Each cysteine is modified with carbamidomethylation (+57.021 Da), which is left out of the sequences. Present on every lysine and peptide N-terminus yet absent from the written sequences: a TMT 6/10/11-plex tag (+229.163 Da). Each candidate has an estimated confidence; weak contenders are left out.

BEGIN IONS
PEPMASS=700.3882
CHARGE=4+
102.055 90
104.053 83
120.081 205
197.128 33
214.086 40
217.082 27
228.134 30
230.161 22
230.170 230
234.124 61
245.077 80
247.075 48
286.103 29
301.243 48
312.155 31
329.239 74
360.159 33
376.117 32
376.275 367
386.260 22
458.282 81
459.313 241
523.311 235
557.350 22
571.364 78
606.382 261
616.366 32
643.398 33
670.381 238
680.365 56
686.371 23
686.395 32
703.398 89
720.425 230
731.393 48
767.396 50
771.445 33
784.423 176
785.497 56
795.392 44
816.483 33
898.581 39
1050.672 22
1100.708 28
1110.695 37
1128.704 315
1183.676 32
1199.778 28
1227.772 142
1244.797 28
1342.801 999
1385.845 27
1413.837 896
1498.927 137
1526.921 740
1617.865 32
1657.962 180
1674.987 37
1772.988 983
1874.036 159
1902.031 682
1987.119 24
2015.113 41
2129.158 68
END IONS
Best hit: VELEAKVDALMDEINFM(ox)K
Assignment confidence: 99%
Mods: oxidation on M17; Elemental formula: C116[13C]12H211N24[15N]3O37S2; Intensity explained: 91%; Bond coverage: 16 of 17; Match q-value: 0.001; Measured neutral mass: 2797.524 Da
Assignments:
ion	m/z
immonium E	102.055
immonium M	104.053
immonium F	120.081
int DE-CO	217.082
int IN	228.134
cleaved tag	230.170
int DE	245.077
int MD	247.075
a1	301.243
b1	329.239
int LMD	360.159
int MDE	376.117
y1	376.275
b2	458.282
y2-CH4SO	459.313
y2	523.311
b3	571.364
y3-CH4SO	606.382
int AKVD	643.398
y3	670.381
y4-CH4SO	720.425
y4-NH3	767.396
b5	771.445
y4	784.423
a6	1100.708
b6-H2O	1110.695
b6	1128.704
a7	1199.778
b7	1227.772
b8	1342.801
a9	1385.845
b9	1413.837
a10	1498.927
b10	1526.921
b11	1657.962
b12	1772.988
a13	1874.036
b13	1902.031
a14	1987.119
b14	2015.113
b15	2129.158

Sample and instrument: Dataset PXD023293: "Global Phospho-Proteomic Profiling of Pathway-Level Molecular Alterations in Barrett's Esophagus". This one is from Homo sapiens. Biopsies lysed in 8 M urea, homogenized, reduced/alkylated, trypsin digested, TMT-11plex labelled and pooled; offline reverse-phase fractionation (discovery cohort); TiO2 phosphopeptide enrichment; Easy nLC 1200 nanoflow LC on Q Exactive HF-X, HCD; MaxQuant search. Sample details: material: esophageal biopsy; multiplexed: Barrett's esophagus, paired adjacent normal and non-Barrett's control biopsies. The peptides result from digestion with trypsin. MS used: Q Exactive HF-X. These are deconvoluted peaks, so an ion of higher charge, the precursor included, can appear at its 1+ m/z.